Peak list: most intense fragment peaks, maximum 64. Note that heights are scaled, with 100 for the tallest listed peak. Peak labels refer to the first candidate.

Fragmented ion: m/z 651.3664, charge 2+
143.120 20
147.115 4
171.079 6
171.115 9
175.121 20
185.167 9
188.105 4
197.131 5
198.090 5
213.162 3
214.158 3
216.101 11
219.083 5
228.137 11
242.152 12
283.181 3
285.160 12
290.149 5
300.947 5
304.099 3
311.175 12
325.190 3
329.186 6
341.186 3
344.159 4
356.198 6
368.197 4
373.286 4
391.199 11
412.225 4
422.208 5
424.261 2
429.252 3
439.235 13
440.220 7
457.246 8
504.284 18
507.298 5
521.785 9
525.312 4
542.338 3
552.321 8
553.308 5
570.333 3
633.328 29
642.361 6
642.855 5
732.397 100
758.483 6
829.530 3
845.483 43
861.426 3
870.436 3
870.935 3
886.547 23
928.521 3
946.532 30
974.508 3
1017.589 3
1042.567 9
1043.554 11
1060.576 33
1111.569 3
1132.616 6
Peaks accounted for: 175.121 y1 +R, 290.149 y2 +D, 391.199 y3 +T, 504.284 y4 +L, 633.328 y5 +E, 732.397 y6 +V, 845.483 y7 +I, 946.532 y8 +T, 1060.576 y9 +N, 242.152 b3 +AGI, 356.198 b4 +N, 457.246 b5 +T, 570.333 b6 +I, 928.521 y8-H2O, 1042.567 y9-H2O, 1043.554 y9-NH3, 521.785 y9-H2O(2+), 439.235 b5-H2O, 440.220 b5-NH3, 552.321 b6-H2O, 553.308 b6-NH3, 214.158 a3, 429.252 a5, 542.338 a6, 642.361 precursor-H2O(2+), 642.855 precursor-NH3(2+), 185.167 internal IV-CO, 188.105 internal NT-CO, 198.090 internal NT-H2O, 213.162 internal IV, 216.101 internal NT, 228.137 internal IN, 311.175 internal INT-H2O, 329.186 internal INT
Best candidate: AGINTIVELTDR
Probability correct: 99%
Mods: none; Chemical formula: C55H96N16O20; Monoisotopic mass: 1300.6987 Da; Mass error: +15.0 ppm; Cleavages seen: 9 of 11; Taxon: Leuconostoc gelidum; Neutral mass: 1300.718 Da
Likely interfering peptide: GINMGAANSILIK/2 at m/z 651.37, with 147.115 y1, 171.115 b2, 285.160 b3, 373.286 y3, 758.483 y7, 829.530 y8, 886.547 y9, 1017.589 y10

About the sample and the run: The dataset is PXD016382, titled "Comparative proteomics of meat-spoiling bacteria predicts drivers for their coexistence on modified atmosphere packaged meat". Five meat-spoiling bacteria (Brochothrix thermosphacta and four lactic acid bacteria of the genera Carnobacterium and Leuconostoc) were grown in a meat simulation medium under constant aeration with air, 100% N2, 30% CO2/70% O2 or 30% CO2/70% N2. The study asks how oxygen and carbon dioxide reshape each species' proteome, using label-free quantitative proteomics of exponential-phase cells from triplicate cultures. Conditions of this sample: material: bacterial cells; medium: meat simulation medium; time: exponential growth phase. Digested with trypsin. Instrument: Q Exactive HF-X (fragmentation by HCD).